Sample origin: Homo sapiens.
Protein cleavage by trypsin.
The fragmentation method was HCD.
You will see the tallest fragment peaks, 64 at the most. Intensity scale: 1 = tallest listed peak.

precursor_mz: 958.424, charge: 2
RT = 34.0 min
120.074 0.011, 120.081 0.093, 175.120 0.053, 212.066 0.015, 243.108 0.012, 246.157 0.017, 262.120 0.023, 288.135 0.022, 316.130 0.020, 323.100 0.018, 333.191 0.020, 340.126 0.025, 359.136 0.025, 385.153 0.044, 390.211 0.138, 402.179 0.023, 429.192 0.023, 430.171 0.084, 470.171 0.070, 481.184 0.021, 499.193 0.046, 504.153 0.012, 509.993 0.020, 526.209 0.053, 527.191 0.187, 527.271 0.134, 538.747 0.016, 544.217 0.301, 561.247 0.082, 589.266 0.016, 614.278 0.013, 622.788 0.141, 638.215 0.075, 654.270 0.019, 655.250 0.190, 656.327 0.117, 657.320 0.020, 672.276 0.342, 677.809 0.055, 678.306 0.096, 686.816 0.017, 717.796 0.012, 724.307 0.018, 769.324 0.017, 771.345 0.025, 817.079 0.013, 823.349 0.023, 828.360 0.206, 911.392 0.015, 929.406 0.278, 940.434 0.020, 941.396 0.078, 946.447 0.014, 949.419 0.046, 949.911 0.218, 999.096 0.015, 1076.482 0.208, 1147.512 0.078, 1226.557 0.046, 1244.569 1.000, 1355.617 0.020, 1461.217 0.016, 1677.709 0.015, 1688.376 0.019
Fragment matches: Imm-F = 120.081 | y1 = 175.120 | int(NQ) = 243.108 | y2 = 246.157 | int(FN) = 262.120 | a3 = 288.135 | b3 = 316.130 | y3 = 333.191 | y4 = 390.211 | a4 = 402.179 | b4 = 430.171 | b5-H2O = 526.209 | b5-NH3 = 527.191 | y5 = 527.271 | y10++ = 538.747 | b5 = 544.217 | int(PAFTGD) = 589.266 | y12-NH3++ = 614.278 | y12++ = 622.788 | b6-H2O = 654.270 | b6-NH3 = 655.250 | b6 = 672.276 | y13-H2O++ = 677.809 | y13-NH3++ = 678.306 | y13++ = 686.816 | b7 = 769.324 | y7 = 771.345 | b8-NH3 = 823.349 | y8 = 828.360 | y9-H2O = 911.392 | y9 = 929.406 | parent-H2O++ = 949.419 | parent-NH3++ = 949.911 | y10 = 1076.482 | y11 = 1147.512 | y12-H2O = 1226.557 | y12 = 1244.569 | y13-NH3 = 1355.617
Plausible peptides:
1. (pyro)-QGFNNQPAFTGDEHGSAR (99%)
Intensity explained: 83% | Bond coverage: 14 of 17 | Source protein: Mediator of RNA polymerase II transcription subunit 12-like protein (MED12L, Q86YW9) | Species: Homo sapiens | Measured neutral mass: 1914.833 Da | Stretches of unproven order: Q1-F3, D12-E13